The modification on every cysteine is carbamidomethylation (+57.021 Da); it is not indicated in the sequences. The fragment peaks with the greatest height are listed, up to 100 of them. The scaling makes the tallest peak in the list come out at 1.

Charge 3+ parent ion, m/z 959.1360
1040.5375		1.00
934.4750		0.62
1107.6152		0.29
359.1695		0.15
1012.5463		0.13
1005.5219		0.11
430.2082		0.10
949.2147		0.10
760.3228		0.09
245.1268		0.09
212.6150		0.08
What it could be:
  DTQTREPLVPFNASGADAAPMGAFAAAAK, probability 60%
Observed mass: 2874.386 Da
Ion assignments: y10 934.48 | y11 +A 1005.52 | b9 1040.54 | a9 1012.55 | internal PF 245.13 | internal PFN 359.17 | internal PFNA 430.21

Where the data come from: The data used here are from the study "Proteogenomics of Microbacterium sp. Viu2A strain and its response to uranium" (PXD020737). Sample origin: Microbacterium sp. Experimental condition: strain: Viu2A. Cleaved with trypsin. Spectra were acquired on Q Exactive HF.